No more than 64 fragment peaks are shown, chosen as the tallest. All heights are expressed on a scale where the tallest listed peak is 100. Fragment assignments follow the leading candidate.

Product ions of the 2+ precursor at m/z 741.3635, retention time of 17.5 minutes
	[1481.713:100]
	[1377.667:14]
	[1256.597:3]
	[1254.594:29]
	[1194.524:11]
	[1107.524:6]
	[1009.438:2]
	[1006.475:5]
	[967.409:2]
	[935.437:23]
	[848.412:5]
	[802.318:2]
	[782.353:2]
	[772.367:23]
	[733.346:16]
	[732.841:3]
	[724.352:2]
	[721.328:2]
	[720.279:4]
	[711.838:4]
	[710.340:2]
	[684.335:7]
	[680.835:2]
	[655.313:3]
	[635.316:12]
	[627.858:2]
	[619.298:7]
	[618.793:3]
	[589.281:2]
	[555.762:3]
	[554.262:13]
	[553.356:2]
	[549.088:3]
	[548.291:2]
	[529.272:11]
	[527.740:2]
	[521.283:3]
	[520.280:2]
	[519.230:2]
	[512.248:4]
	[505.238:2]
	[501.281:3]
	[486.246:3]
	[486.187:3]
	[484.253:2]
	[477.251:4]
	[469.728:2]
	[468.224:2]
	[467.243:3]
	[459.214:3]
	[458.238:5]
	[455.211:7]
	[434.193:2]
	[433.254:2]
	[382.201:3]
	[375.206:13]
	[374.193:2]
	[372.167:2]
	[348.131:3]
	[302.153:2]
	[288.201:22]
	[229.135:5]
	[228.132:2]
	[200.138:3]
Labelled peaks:
288.201	y2
635.316	y5
772.367	y6
935.437	y7
468.224	y7^2+
1006.475	y8
1107.524	y9
554.262	y9^2+
1254.594	y10
684.335	y11^2+
228.132	b2
375.206	b3
710.340	b6
1194.524	b10
459.214	y7-H2O^2+
618.793	y10-H2O^2+
619.298	y10-NH3^2+
458.238	b4-H2O
529.272	b5-H2O
200.138	a2
732.841	parent-NH3^2+
1481.713	parent
372.167	AYH internal
Rank 1: NLFTAYHTMDIR
Reliability: high, 99%
Mass error: -0.6 ppm | Matched intensity: 69% | Bond coverage: 8 of 11 | Protein: Medium-chain fatty acid ethyl ester synthase/esterase 2 (EHT1, P38295) | Protein positions: 215-226 | Protein's organism: Saccharomyces cerevisiae | Neutral mass: 1480.712 Da | Order not shown by the fragments: T8-D10, I11-R12

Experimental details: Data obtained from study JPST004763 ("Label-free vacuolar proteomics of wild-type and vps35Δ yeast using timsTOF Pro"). The sample is from Saccharomyces cerevisiae. Conditions of this sample: strain: BY4741; material: isolated vacuoles; genotype: vps35 deletion; time: stationary phase. The sample was digested using trypsin. Analysis was carried out on timsTOF Pro.